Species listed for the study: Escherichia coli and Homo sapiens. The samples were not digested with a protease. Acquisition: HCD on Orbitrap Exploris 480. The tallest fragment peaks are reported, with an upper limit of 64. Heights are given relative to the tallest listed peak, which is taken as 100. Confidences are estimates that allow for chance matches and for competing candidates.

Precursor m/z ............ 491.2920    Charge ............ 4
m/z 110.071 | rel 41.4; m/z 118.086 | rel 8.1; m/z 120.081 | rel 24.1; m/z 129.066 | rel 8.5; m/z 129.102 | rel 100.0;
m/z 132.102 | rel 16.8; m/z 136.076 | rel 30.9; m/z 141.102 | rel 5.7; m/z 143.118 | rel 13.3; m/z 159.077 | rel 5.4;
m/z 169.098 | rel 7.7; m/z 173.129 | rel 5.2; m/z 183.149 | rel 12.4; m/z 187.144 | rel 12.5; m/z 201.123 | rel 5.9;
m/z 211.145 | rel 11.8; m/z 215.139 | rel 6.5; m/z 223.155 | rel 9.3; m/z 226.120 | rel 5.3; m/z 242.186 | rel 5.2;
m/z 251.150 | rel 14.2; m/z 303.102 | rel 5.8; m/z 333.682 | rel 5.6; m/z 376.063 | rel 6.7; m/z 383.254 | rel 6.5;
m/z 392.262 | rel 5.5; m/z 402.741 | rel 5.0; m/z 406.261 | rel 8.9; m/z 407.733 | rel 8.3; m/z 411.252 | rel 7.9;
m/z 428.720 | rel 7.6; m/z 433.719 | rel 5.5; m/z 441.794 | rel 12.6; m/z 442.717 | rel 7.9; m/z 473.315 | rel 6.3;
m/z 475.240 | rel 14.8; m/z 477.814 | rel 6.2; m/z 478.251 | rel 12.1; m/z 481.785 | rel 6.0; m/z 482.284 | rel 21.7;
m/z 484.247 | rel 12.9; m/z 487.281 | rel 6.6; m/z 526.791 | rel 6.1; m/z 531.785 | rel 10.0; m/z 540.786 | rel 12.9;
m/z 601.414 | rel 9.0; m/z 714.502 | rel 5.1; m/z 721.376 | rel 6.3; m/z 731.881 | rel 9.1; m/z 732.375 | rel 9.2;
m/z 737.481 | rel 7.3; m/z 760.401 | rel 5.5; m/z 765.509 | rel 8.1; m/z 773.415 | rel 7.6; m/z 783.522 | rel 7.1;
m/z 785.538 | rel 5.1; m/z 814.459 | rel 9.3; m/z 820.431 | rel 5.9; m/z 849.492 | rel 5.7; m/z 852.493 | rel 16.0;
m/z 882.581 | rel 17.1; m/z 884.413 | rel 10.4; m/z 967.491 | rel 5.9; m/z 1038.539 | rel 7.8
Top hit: HLAKTDAETLPALKINKV - almost certain
Formula: C88H152N24O26
Mass error: +4.0 ppm
Explained intensity: 27%
Bonds covered: 9 of 17
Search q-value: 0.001
Marked peaks: y_1 +V at 118.086, y_4 +INK at 473.315, y_5 +K at 601.414, y_7 +AL at 785.538, y_8 +P at 882.581, y_8(2+) at 441.794, b_2 +HL at 251.150, b_6(2+) at 333.682, b_8(2+) +AE at 433.719, b_9 +T at 967.491, b_9(2+) at 484.247, b_10(2+) +L at 540.786, b_9-H2O(2+) at 475.240, b_10-H2O(2+) at 531.785, a_2 at 223.155, Imm-H at 110.071